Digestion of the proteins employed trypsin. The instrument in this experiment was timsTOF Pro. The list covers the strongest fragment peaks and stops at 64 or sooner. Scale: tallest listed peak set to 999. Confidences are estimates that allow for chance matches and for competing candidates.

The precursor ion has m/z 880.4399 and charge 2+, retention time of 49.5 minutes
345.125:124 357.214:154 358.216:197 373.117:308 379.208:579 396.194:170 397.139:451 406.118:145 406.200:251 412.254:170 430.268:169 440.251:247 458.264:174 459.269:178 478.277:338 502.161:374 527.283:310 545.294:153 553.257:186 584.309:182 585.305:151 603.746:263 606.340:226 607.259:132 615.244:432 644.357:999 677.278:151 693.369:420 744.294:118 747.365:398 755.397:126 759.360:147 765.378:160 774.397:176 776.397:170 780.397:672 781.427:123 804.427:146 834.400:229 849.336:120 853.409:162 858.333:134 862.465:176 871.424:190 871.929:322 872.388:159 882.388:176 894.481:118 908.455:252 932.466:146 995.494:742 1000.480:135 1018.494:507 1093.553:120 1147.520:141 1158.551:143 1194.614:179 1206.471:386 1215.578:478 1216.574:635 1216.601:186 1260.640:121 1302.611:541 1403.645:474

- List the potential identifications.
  {"VGSITSGYSQSSQVFGR": "high"}

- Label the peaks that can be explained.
  y3 +FGR (379.21), y4 +V (478.28), y5 +Q (606.34), y6 +S (693.37), y7 +S (780.40), y8 +Q (908.46), y9 +S (995.49), y10 +Y (1158.55), y11 +G (1215.58), y12 +S (1302.61), y13 +T (1403.65), b4 (357.21), b5 +T (458.26), b6 +S (545.29), b8 +GY (765.38), b5-H2O (440.25), b6-H2O (527.28), b7-H2O (584.31), b8-H2O (747.37), b9-H2O (834.40), a5 (430.27), p-H2O++ (871.42), p-NH3++ (871.93), y11 isotope (1216.57)

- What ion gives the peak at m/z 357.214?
  The ion at m/z 357.214 is b4, corresponding to the first 4 residues (VGSI), charge 1+.

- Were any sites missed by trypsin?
  Missed sites: 0.

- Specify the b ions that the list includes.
  b4, b5, b6 and b8.